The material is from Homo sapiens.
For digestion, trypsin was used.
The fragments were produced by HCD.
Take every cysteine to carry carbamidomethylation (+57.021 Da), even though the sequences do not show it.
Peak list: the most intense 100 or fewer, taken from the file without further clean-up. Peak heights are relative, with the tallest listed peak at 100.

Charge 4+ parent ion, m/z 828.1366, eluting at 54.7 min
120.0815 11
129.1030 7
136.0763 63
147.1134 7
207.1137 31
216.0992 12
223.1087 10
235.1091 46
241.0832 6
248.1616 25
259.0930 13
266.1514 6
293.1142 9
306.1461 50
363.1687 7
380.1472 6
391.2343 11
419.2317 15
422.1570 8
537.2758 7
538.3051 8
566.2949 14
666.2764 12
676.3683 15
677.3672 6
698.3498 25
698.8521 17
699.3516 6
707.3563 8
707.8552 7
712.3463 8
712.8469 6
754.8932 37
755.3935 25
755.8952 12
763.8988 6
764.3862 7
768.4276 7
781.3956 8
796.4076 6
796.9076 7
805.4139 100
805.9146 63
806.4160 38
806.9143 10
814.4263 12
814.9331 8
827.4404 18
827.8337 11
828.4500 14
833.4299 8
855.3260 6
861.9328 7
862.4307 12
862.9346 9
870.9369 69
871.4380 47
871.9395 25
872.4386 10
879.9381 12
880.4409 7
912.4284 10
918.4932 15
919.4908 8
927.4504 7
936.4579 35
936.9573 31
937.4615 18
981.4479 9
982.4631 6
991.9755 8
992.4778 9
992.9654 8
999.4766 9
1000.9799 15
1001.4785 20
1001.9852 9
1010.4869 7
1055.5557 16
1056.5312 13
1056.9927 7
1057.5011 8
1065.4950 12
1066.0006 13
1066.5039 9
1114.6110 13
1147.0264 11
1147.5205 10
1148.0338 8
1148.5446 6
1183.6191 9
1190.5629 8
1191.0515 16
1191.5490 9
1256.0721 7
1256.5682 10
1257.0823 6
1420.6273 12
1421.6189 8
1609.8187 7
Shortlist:
#1 YAALFSQMSYEEMMTLTEQHLESQNVTK 0.99
Elemental formula: C143H221N35O49S3
Bonds covered: 19 of 27
Protein: Protein Smaug homolog 2 (SAMD4B, Q5PRF9)
Position in protein: 316-343
Organism: Homo sapiens
Residues whose order the peaks leave open: Y1-A2, S6-Q7, Y10-E12, T17-E18, S23-V26
Peak annotations:
mz,ion
147.1134,y1
248.1616,y2
676.3683,y6
805.4139,y7
918.4932,y8
1055.5557,y9
1183.6191,y10
707.3563,y12^2
763.8988,y13^2
814.4263,y14^2
879.9381,y15^2
235.1091,b2
306.1461,b3
419.2317,b4
566.2949,b5
781.3956,b7
912.4284,b8
999.4766,b9
1420.6273,b12
129.1030,y1-H2O
698.3498,y12-H2O^2
754.8932,y13-H2O^2
1609.8187,y14-H2O
870.9369,y15-H2O^2
936.4579,y16-H2O^2
1000.9799,y17-H2O^2
1001.4785,y17-NH3^2
1065.4950,y18-H2O^2
1147.0264,y19-H2O^2
1190.5629,y20-H2O^2
1191.0515,y20-NH3^2
1256.0721,y21-H2O^2
981.4479,b9-H2O
207.1137,a2
391.2343,a4
538.3051,a5
216.0992,internal-SQ
241.0832,internal-EE-H2O
259.0930,internal-EE
293.1142,internal-YE
363.1687,internal-FSQ
380.1472,internal-SYE
422.1570,internal-YEE
120.0815,F immonium
136.0763,Y immonium
677.3672,y6 13C
698.8521,y12-H2O^2 13C
699.3516,y12-H2O^2 13C2
707.8552,y12^2 13C
755.3935,y13-H2O^2 13C
755.8952,y13-H2O^2 13C2
806.4160,y7 13C
814.9331,y14^2 13C
871.4380,y15-H2O^2 13C
871.9395,y15-H2O^2 13C2
872.4386,y15-H2O^2 13C3
880.4409,y15^2 13C
919.4908,y8 13C
936.9573,y16-H2O^2 13C
937.4615,y16-H2O^2 13C2
1001.9852,y17-NH3^2 13C
1066.0006,y18-H2O^2 13C
1066.5039,y18-H2O^2 13C2
1147.5205,y19-H2O^2 13C
1191.5490,y20-NH3^2 13C
1256.5682,y21-H2O^2 13C
1421.6189,b12 13C